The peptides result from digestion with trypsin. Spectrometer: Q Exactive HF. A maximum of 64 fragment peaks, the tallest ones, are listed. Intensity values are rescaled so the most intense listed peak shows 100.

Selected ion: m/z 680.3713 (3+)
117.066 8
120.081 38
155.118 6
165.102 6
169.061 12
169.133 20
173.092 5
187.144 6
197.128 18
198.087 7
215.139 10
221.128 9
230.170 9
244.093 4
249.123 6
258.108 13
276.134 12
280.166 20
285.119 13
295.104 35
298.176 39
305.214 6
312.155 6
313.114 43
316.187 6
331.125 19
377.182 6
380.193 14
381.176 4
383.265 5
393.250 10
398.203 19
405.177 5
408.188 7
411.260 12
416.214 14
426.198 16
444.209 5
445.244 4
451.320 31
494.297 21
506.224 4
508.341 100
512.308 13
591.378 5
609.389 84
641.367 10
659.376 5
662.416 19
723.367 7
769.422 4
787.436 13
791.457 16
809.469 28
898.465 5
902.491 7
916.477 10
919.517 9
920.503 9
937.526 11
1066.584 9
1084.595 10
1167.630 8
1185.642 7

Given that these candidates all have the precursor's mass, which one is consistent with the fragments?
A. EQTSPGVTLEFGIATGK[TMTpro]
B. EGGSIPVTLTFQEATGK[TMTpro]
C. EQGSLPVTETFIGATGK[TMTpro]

EGGSIPVTLTFQEATGK[TMTpro] (B). The number of matched b and y ions is 4 for A, 10 for B and 4 for C.

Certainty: 99%
Ion assignments:
| m/z | ion |
|---|---|
| 508.341 | y2 |
| 609.389 | y3 |
| 313.114 | b4-18 |
| 298.176 | int. SIP |
| 120.081 | Imm-F |
| 451.320 | y1 |
| 809.469 | y5 |
| 169.133 | int. PV-28 |
| 280.166 | int. SIP-18 |
| 331.125 | b4 |
| 662.416 | y4-18 |
| 197.128 | int. PV |
| 791.457 | y5-18 |
| 426.198 | b5-18 |
| 416.214 | a5 |
| 258.108 | int. QE |
| 512.308 | int. PVTLT |
| 276.134 | int. FQ |
| 169.061 | b2-18 |
| 411.260 | int. IPVT |
| 937.526 | y6 |
| 215.139 | int. TL |
| 1084.595 | y7 |
| 919.517 | y6-18 |
| 1066.584 | y7-18 |
| 920.503 | y6-17 |
| 221.128 | int. TF-28 |
| 1167.630 | y8-18 |
| 1185.642 | y8 |
| 723.367 | b8-18 |
| 305.214 | tag ion |
| 316.187 | int. TLT |
| 377.182 | int. TFQ |
| 249.123 | int. TF |
| 187.144 | int. TL-28 |
| 444.209 | b5 |
| 659.376 | int. PVTLTF |
| 405.177 | int. FQE |
| 173.092 | int. AT |
| 591.378 | y3-18 |
| 506.224 | int. TFQE |
| 244.093 | b3 |